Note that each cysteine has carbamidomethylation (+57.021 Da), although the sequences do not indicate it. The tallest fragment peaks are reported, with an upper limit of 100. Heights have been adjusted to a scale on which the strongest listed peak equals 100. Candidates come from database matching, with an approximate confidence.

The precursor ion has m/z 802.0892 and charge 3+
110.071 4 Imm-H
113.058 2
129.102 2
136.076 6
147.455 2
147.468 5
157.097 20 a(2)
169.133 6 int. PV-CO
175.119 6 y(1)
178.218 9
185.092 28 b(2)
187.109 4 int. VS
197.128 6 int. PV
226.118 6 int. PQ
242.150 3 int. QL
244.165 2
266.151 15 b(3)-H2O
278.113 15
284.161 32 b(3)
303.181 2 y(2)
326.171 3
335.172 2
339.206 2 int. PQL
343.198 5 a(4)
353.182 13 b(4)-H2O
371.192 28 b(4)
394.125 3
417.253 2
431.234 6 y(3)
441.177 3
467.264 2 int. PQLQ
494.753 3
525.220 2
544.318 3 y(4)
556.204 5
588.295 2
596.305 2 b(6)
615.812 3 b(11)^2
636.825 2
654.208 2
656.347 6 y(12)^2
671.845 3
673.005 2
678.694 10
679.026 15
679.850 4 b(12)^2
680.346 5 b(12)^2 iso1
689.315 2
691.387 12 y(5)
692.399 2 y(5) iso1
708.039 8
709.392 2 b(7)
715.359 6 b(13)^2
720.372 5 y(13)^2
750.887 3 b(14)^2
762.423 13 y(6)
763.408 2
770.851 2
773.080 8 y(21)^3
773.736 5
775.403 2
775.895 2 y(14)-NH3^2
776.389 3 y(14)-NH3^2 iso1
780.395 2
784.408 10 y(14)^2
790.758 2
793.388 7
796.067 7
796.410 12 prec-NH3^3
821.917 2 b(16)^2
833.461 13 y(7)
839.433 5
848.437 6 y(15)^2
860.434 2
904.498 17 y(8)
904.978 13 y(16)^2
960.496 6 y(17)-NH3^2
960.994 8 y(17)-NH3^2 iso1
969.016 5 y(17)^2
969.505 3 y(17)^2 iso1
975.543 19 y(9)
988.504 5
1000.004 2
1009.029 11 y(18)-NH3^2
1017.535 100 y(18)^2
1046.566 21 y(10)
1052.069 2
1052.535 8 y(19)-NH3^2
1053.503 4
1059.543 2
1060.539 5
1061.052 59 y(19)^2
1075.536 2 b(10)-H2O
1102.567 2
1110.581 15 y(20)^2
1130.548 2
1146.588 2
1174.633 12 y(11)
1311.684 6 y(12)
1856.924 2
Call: SPVSPQLQQQHQAAAAAFLQQR
Est. probability: 99%
Monoisotopic mass: 2403.2407 Da | Share of listed intensity explained: 78% | Backbone bonds with an ion: 21 of 21 | Observed mass: 2403.246 Da | Order not shown by the fragments: none

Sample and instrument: Conditions of this sample: run type: standard; material: synthetic tryptic peptide pool. Instrument: Orbitrap Fusion ETD; fragmentation: HCD. Source: synthetic peptides.